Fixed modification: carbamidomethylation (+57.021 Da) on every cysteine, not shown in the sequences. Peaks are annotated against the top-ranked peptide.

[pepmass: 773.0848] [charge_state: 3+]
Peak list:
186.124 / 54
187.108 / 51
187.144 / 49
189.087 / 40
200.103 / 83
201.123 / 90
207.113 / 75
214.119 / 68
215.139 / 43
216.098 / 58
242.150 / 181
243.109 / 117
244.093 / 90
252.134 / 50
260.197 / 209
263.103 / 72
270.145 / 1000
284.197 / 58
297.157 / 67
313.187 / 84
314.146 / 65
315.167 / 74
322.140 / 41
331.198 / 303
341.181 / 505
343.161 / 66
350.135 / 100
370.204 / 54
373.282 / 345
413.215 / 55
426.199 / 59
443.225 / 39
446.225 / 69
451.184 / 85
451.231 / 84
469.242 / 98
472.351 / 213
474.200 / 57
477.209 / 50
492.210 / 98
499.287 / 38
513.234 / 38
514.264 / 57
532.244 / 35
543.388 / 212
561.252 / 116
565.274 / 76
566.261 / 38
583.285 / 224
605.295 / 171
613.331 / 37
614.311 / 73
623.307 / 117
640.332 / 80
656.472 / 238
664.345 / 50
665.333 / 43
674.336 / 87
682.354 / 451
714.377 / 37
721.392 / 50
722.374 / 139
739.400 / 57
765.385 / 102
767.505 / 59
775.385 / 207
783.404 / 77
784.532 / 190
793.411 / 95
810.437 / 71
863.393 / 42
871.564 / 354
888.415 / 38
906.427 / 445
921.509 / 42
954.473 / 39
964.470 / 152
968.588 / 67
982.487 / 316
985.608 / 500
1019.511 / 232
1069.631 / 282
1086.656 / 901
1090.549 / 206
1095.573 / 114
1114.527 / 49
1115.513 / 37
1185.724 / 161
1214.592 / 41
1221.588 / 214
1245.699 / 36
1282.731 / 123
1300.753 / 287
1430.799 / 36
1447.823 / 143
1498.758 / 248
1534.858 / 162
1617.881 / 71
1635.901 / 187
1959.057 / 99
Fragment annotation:
260.20: y2
373.28: y3
187.14: y3²⁺
472.35: y4
543.39: y5
656.47: y6
784.53: y7
871.56: y8
985.61: y9
1086.66: y10
1185.72: y11
1300.75: y12
1447.82: y13
1534.86: y14
1635.90: y15
270.15: b2
341.18: b3
469.24: b4
583.29: b5
682.35: b6
783.40: b7
767.51: y7-NH3
968.59: y9-NH3
1069.63: y10-NH3
1282.73: y12-H2O
1430.80: y13-NH3
1617.88: y15-H2O
1959.06: y18-H2O
252.13: b2-H2O
451.23: b4-H2O
565.27: b5-H2O
566.26: b5-NH3
664.35: b6-H2O
665.33: b6-NH3
765.39: b7-H2O
1114.53: b10-H2O
1115.51: b10-NH3
242.15: a2
313.19: a3
186.12: int NV-CO
189.09: int TS
200.10: int AQ
201.12: int VT
214.12: int NV
216.10: int TN
243.11: int QN
263.10: int FD
284.20: int LAV
297.16: int NVT-H2O
314.15: int AQN
315.17: int NVT
350.14: int SFD
413.22: int AQNV
443.23: int QNVT
451.18: int TSFD
Peptide call: (+27.99)-QLAQNVTSFDVTNSQLAVLLK - 90%
Calculated mass: 2316.2325 Da
Mass error: +0.0 ppm
Explained intensity: 66%
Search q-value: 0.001
From protein: Nucleoporin NUP159 (NUP159, P40477)
Organism: Saccharomyces cerevisiae
Precursor neutral mass: 2316.233 Da
Residues the ladder does not order: Q1-L2, L20-K21

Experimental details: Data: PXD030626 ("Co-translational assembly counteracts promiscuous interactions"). The specimen is from Saccharomyces cerevisiae. The study asks whether structural motifs in yeast nucleoporins drive co-translational assembly of nuclear pore subcomplexes. Quantitative mass spectrometry of StrepII-tagged Nsp1 pull-downs compared complex composition between Nup57 wild-type and Nup57 mutant strains (alpha-beta domain deletion and CCS1 chimeras with Nup82). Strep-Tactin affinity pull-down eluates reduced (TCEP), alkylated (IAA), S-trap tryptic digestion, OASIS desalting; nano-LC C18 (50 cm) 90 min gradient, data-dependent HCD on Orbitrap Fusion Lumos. Recorded for this sample: material: affinity pull-down eluate. Protein cleavage by trypsin. What were the spectra measured on? Orbitrap Fusion Lumos. Where isotope peaks gave a fragment's charge, it was converted to its singly charged m/z.